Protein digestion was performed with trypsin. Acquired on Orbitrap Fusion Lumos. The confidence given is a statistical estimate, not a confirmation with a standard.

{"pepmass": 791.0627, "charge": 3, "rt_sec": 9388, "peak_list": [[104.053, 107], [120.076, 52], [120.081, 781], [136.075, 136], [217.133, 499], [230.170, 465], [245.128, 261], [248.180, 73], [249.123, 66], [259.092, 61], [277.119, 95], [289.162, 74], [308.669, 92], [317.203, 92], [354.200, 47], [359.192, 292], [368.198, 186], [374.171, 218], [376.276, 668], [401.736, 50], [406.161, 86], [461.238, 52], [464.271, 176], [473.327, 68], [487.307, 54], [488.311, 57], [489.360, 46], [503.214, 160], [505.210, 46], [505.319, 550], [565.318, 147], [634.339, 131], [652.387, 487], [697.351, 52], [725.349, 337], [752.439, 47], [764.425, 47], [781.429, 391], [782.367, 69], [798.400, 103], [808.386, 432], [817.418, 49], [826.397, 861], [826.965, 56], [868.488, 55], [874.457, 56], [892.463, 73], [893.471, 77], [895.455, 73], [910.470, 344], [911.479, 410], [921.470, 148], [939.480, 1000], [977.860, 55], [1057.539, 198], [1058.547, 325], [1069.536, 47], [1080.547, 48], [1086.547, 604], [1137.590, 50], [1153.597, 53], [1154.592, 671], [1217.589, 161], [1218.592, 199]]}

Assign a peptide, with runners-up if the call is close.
{"(tmt)-SFTC(cam)TLFMPFEEFEK(tmt)": "99%"}

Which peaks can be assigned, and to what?
376.28 is y1, 505.32 is y2, 652.39 is y3, 781.43 is y4, 910.47 is y5, 1057.54 is y6, 1154.59 is y7, 317.20 is b1, 464.27 is b2, 565.32 is b3, 725.35 is b4, 826.40 is b5, 939.48 is b6, 1086.55 is b7, 1217.59 is b8, 487.31 is y2-H2O, 892.46 is y5-H2O, 808.39 is b5-H2O, 921.47 is b6-H2O, 697.35 is a4, 798.40 is a5, 1058.55 is a7, 217.13 is int(PF-CO), 245.13 is int(PF), 249.12 is int(FT), 259.09 is int(EE), 277.12 is int(FE), 374.17 is int(PFE), 406.16 is int(FEE), 503.21 is int(PFEE), 505.21 is int(MPFE), 104.05 is immonium M, 120.08 is immonium F, 230.17 is cleaved tag, 893.47 is y5-H2O 13C, 1218.59 is b8 13C

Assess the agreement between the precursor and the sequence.
Computed m/z 791.0633, giving -0.8 ppm error.